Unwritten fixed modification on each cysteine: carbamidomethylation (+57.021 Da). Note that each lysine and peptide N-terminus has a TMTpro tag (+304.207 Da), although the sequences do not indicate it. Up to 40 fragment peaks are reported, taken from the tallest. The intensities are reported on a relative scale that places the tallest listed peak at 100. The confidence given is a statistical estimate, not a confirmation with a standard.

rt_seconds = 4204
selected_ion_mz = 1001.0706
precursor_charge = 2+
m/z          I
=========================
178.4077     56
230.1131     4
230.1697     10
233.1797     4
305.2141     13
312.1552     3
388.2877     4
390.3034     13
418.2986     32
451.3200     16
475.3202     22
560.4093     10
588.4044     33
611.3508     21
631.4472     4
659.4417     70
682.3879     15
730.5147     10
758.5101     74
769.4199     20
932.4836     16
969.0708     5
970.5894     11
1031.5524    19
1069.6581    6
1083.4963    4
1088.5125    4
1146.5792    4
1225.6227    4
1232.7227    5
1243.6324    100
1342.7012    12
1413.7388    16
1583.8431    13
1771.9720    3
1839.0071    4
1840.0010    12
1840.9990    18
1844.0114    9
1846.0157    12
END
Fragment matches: [(451.3200, "y1"), (611.3508, "y2"), (682.3879, "y3"), (769.4199, "y4"), (932.4836, "y5"), (1031.5524, "y6"), (1146.5792, "y7"), (1243.6324, "y8"), (1342.7012, "y9"), (1413.7388, "y10"), (1583.8431, "y12"), (418.2986, "b1"), (475.3202, "b2"), (588.4044, "b3"), (659.4417, "b4"), (758.5101, "b5"), (970.5894, "b7"), (1069.6581, "b8"), (1232.7227, "b9"), (1225.6227, "y8-H2O"), (390.3034, "a1"), (560.4093, "a3"), (631.4472, "a4"), (730.5147, "a5"), (312.1552, "int(VPD)"), (305.2141, "tag ion")]
Proposed sequence: IGIAVPDVYSACK [99%]
Calculated mass: 2000.1262 Da
Share of listed intensity explained: 79%
Protein: Lactoylglutathione lyase (GLO1, Q04760)
Position in protein: 128-140
Neutral mass: 2000.127 Da
Residues whose order the peaks leave open: none

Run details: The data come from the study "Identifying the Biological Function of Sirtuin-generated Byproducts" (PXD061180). Sample species: Homo sapiens. Conditions of this sample: strain: HCT116; material: cell lysate; extract: soluble fraction after 48-58 °C heat gradient; multiplexed treatments: water control, O-acetyl-ADP-ribose, ADP-ribose, nicotinamide, NAD, AMP (1 mM each). Enzymatic digestion was performed using trypsin. Fragmentation: HCD; instrument: Orbitrap Fusion Lumos.